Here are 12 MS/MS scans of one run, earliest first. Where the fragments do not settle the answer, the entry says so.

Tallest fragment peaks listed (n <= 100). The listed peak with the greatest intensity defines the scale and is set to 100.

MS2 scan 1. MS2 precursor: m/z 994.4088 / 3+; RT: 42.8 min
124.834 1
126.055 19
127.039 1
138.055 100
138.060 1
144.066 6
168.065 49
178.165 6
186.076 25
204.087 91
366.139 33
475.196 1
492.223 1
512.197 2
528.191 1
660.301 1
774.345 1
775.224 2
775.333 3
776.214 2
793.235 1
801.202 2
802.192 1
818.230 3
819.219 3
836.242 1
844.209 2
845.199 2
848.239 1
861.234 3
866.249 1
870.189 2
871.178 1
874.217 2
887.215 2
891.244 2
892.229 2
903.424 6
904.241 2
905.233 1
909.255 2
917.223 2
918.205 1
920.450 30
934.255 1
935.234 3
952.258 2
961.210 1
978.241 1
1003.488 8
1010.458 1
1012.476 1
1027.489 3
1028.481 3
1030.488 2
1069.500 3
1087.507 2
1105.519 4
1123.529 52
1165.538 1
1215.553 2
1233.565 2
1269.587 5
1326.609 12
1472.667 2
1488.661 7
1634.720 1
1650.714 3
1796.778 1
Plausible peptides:
#1 LSVEC[Carbamidomethyl]ANK with an N-glycan of about 2061 Da, composition not settled - very likely
Marked peaks: 138.06 is HexNAc fragment oxonium | 144.07 is HexNAc fragment oxonium | 168.07 is HexNAc-2H2O oxonium | 186.08 is HexNAc-H2O oxonium | 204.09 is HexNAc oxonium | 366.14 is HexHexNAc oxonium | 475.20 is y4-NH3 | 492.22 is y4 | 512.20 is HexHexNAcFuc oxonium | 528.19 is Hex2HexNAc oxonium | 660.30 is b6 | 774.35 is b7 | 920.45 is Y0 | 1123.53 is Y1 | 1269.59 is Y1+Fuc | 1326.61 is Y2 | 1472.67 is Y2+Fuc | 1488.66 is Y3 | 1650.71 is Y4

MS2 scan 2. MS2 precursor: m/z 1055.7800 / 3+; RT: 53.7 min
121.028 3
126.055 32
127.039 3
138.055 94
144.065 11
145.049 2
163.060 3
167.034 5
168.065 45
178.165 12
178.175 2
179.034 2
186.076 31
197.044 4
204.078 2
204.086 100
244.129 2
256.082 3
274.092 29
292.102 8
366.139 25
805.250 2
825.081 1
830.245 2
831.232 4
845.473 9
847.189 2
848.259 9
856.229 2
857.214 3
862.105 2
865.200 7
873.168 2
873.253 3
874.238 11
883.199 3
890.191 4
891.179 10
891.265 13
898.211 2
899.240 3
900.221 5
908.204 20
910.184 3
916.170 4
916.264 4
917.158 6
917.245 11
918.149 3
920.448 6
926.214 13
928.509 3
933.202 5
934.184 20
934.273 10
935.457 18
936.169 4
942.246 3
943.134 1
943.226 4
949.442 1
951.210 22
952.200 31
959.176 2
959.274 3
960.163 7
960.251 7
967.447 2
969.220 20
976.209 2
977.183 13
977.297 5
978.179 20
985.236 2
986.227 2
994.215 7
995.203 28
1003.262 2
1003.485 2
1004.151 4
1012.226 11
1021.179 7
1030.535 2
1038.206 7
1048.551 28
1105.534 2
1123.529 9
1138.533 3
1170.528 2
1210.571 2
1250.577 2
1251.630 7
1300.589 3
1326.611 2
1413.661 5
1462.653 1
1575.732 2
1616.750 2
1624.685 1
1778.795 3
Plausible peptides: unknown

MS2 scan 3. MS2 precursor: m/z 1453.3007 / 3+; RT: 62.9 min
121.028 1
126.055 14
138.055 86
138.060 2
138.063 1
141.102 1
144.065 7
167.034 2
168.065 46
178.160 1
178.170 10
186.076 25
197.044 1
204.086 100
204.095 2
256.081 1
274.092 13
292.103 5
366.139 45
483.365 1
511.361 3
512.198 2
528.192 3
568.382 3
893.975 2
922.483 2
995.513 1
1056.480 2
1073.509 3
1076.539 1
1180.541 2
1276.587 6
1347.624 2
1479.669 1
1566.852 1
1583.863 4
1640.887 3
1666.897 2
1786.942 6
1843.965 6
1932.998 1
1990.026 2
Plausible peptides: no peptide assigned

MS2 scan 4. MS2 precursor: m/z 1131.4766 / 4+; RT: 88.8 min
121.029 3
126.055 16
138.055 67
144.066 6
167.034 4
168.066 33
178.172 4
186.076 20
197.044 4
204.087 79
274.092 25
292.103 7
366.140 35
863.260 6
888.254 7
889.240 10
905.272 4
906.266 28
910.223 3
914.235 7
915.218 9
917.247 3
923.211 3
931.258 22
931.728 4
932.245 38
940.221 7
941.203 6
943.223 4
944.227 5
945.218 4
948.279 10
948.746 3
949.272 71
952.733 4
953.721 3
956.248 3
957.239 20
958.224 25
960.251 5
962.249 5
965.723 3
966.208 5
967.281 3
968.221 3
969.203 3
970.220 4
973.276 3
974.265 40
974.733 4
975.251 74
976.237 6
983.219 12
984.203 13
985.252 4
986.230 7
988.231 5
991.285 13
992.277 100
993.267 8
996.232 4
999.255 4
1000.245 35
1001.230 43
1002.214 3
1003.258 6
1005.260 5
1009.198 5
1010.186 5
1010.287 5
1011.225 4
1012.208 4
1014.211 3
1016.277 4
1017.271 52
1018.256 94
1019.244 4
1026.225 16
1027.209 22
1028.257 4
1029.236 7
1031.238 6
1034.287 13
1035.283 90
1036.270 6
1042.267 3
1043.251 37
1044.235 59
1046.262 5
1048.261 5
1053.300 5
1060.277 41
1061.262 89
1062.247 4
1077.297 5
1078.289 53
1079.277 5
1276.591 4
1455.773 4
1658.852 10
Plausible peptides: unidentified

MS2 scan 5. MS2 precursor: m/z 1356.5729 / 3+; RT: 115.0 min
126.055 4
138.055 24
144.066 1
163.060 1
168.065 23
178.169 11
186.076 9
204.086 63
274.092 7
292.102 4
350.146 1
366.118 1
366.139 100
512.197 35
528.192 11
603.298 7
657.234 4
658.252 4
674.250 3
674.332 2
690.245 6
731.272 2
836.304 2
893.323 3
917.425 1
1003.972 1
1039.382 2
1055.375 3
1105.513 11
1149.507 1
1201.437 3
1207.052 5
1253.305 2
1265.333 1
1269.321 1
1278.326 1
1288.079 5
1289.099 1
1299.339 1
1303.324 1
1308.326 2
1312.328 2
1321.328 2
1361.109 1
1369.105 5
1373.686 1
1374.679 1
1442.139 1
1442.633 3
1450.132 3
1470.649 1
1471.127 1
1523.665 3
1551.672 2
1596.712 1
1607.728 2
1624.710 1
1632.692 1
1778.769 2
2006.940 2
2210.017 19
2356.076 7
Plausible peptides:
#1 AVISMLN[Glycan:HexNAc4Hex5Fuc1NeuAc1]ETMNEAPEETK with an M+1 precursor - very likely
Marked peaks: 138.06 is HexNAc fragment oxonium | 144.07 is HexNAc fragment oxonium | 168.07 is HexNAc-2H2O oxonium | 186.08 is HexNAc-H2O oxonium | 204.09 is HexNAc oxonium | 274.09 is NeuAc-H2O oxonium | 292.10 is NeuAc oxonium | 366.14 is HexHexNAc oxonium | 512.20 is HexHexNAcFuc oxonium | 528.19 is Hex2HexNAc oxonium | 603.30 is y5 | 657.23 is HexHexNAcNeuAc oxonium | 674.33 is y6 | 917.43 is y8 | 1003.97 is Y0++ | 1105.51 is Y1++ | 1149.51 is y10 | 1207.05 is Y2++ | 1288.08 is Y3++ | 1369.11 is Y4++ | 1450.13 is Y5++ | 2006.94 is Y0 | 2210.02 is Y1 | 2356.08 is Y1+Fuc

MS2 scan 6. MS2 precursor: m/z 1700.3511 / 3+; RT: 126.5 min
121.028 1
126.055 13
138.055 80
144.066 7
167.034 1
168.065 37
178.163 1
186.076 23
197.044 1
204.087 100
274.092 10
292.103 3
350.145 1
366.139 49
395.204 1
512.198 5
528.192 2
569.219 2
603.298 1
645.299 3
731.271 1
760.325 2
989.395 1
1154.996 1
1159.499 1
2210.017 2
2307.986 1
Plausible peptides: none found

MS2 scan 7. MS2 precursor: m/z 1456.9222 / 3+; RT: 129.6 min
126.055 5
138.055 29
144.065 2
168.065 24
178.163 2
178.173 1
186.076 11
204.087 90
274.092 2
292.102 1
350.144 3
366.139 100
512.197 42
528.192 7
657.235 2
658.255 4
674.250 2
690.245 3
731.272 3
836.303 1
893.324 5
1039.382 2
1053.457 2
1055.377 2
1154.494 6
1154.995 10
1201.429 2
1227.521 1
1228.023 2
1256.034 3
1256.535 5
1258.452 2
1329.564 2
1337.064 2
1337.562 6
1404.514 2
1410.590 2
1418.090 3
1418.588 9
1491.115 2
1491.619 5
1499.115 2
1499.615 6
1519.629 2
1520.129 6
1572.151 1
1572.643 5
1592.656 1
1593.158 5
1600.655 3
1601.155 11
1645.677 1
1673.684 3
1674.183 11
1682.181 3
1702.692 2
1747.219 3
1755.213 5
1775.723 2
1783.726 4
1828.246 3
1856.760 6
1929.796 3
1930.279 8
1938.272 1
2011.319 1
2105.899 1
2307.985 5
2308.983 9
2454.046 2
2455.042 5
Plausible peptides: unknown

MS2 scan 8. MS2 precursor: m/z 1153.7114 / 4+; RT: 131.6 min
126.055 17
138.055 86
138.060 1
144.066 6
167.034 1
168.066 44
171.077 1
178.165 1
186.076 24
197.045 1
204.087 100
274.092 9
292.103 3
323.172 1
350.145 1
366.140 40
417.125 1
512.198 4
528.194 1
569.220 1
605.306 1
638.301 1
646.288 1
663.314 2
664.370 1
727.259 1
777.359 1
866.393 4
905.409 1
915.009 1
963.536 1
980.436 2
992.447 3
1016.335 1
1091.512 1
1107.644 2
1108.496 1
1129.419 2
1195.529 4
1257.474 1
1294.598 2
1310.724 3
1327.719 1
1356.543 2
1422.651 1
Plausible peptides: unassigned

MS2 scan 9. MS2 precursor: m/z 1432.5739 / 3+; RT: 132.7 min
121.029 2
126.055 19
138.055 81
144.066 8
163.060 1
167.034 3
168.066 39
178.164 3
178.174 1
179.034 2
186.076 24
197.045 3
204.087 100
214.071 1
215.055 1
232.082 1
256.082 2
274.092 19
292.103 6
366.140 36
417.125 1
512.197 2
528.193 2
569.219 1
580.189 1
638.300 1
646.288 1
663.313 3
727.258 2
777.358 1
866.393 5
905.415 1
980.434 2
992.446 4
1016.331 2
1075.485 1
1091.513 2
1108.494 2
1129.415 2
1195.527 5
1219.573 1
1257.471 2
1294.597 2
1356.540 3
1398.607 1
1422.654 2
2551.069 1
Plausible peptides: unidentified

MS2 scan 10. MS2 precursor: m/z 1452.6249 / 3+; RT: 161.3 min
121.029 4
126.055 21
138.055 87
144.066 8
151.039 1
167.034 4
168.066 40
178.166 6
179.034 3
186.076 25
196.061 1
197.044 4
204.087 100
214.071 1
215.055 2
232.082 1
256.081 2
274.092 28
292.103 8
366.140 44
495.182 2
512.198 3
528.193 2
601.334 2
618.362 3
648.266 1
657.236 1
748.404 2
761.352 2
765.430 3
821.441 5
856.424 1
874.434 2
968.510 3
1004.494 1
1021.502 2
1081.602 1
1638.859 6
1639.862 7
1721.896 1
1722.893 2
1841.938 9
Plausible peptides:
#1 MTQESALIFPFLNK, glycosylated (about 2717 Da of glycan, composition uncertain) - very likely
Marked peaks: 138.06 is HexNAc fragment oxonium | 144.07 is HexNAc fragment oxonium | 168.07 is HexNAc-2H2O oxonium | 186.08 is HexNAc-H2O oxonium | 204.09 is HexNAc oxonium | 274.09 is NeuAc-H2O oxonium | 292.10 is NeuAc oxonium | 366.14 is HexHexNAc oxonium | 512.20 is HexHexNAcFuc oxonium | 528.19 is Hex2HexNAc oxonium | 601.33 is y5-NH3 | 618.36 is y5 | 648.27 is b6 | 657.24 is HexHexNAcNeuAc oxonium | 748.40 is y6-NH3 | 761.35 is b7 | 765.43 is y6 | 856.42 is b8-H2O | 874.43 is b8 | 1021.50 is b9 | 1638.86 is Y0 | 1639.86 is Y0 iso1 | 1841.94 is Y1

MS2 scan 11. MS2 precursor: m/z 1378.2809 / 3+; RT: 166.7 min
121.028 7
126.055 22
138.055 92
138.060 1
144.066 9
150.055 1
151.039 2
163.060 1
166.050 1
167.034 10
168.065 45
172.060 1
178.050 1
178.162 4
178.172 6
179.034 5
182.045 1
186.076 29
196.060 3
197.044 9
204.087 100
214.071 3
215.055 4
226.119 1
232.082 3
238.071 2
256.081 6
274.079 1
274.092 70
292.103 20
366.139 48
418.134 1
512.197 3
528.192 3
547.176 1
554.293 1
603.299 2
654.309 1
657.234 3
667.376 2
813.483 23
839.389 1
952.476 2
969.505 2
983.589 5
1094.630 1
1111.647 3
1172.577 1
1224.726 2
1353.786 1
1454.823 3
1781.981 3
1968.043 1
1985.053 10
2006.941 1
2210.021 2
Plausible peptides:
#1 NN[Glycan:HexNAc4Hex5Fuc1NeuAc2]VTEIQGIPGAASGLIK - very likely
Marked peaks: 138.06 is HexNAc fragment oxonium | 144.07 is HexNAc fragment oxonium | 168.07 is HexNAc-2H2O oxonium | 186.08 is HexNAc-H2O oxonium | 204.09 is HexNAc oxonium | 226.12 is int PGA | 274.09 is NeuAc-H2O oxonium | 292.10 is NeuAc oxonium | 366.14 is HexHexNAc oxonium | 512.20 is HexHexNAcFuc oxonium | 528.19 is Hex2HexNAc oxonium | 654.31 is b6-NH3 | 657.23 is HexHexNAcNeuAc oxonium | 813.48 is y9 | 839.39 is b8-NH3 | 952.48 is b9-NH3 | 969.51 is b9 | 983.59 is y11 | 1094.63 is y12-NH3 | 1111.65 is y12 | 1224.73 is y13 | 1353.79 is y14 | 1454.82 is y15 | 1781.98 is Y0 | 1985.05 is Y1

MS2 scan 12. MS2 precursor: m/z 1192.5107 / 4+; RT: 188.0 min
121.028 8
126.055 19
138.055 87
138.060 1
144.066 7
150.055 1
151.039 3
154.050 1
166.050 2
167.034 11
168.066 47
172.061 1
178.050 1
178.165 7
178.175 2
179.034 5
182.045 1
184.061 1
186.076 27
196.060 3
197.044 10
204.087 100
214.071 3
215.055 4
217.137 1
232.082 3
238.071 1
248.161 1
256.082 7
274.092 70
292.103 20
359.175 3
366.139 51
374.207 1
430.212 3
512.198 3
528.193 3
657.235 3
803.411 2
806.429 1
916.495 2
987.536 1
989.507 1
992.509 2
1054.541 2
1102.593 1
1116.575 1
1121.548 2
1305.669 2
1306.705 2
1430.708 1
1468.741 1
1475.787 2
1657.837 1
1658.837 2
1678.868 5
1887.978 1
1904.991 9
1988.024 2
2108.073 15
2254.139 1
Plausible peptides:
#1 LMNAPLYLAEWQNITK, glycosylated (about 2862 Da of glycan, composition uncertain) - very likely
Marked peaks: 138.06 is HexNAc fragment oxonium | 144.07 is HexNAc fragment oxonium | 168.07 is HexNAc-2H2O oxonium | 186.08 is HexNAc-H2O oxonium | 204.09 is HexNAc oxonium | 217.14 is a2 | 248.16 is y2 | 274.09 is NeuAc-H2O oxonium | 292.10 is NeuAc oxonium | 359.18 is b3 | 366.14 is HexHexNAc oxonium | 374.21 is int PLY | 430.21 is b4 | 512.20 is HexHexNAcFuc oxonium | 528.19 is Hex2HexNAc oxonium | 657.24 is HexHexNAcNeuAc oxonium | 803.41 is b7 | 916.50 is b8 | 987.54 is b9 | 989.51 is y8 | 1054.54 is Y1++ | 1102.59 is y9 | 1116.58 is b10 | 1430.71 is b12 | 1475.79 is y12 | 1657.84 is b14 | 1658.84 is b14 iso1 | 1904.99 is Y0 | 2108.07 is Y1 | 2254.14 is Y1+Fuc

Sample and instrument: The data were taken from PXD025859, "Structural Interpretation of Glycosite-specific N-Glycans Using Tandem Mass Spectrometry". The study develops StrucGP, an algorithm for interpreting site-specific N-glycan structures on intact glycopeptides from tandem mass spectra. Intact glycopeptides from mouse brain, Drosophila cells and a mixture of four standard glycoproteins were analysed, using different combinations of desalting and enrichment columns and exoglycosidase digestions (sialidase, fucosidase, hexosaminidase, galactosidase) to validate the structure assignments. Conditions of this sample: organism: Mus musculus; material: brain; treatment: untreated; extract: C18 desalting, MAX then HILIC glycopeptide enrichment. Cleaved with trypsin. These are HCD spectra acquired on Orbitrap Fusion Lumos.